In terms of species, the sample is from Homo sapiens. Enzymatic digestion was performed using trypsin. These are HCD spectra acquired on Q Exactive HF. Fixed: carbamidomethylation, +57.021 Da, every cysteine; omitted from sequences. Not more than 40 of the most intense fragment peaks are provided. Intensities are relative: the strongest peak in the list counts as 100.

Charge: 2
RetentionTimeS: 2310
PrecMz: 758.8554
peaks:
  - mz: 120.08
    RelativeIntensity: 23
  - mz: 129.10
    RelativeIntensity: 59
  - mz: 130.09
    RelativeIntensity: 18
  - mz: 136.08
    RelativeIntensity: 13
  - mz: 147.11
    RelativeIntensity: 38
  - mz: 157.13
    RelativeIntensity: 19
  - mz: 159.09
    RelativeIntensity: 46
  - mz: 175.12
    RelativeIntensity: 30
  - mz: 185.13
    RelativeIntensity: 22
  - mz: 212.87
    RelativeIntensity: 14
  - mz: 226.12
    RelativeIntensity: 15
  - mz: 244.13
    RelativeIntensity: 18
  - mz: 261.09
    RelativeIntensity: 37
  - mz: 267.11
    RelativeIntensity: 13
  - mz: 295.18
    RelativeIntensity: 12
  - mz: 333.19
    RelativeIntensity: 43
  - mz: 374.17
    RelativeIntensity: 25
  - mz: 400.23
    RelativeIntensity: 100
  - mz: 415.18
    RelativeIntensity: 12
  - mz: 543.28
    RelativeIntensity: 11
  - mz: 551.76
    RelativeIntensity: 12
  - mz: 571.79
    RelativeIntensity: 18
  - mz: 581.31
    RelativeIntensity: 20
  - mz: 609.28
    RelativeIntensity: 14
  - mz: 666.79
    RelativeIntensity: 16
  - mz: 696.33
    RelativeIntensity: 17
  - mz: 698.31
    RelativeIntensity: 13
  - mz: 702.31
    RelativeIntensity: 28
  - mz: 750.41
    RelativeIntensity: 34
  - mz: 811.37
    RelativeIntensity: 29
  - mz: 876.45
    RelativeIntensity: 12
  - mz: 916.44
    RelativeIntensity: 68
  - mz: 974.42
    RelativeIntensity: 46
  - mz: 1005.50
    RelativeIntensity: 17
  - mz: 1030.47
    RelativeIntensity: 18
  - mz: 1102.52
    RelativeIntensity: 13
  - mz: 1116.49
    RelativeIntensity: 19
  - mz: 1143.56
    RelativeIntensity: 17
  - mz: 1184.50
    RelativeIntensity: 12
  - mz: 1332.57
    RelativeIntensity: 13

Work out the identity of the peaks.
147.11: y1+ | 333.19: y2+ | 581.31: y4+ | 696.33: y5+ | 811.37: y6+ | 974.42: y7+ | 1102.52: y8+ | 551.76: y8++ | 609.28: y9++ | 1332.57: y10+ | 666.79: y10++ | 702.31: y11++ | 185.13: b2+ | 415.18: b4+ | 543.28: b5+ | 1184.50: b10+ | 129.10: y1-H2O+ | 130.09: y1-NH3+ | 157.13: a2+ | 244.13: int DK | 120.08: imm F | 136.08: imm Y | 159.09: imm W

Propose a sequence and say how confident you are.
IADDKYN(+0.98)DTFWK (confidence 99%)

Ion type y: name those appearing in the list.
y1, y2, y4, y5, y6, y7, y8, y9, y10 and y11.

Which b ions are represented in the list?
b2, b4, b5 and b10.

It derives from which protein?
Endoplasmin (HSP90B1, P14625), residues 475 to 486.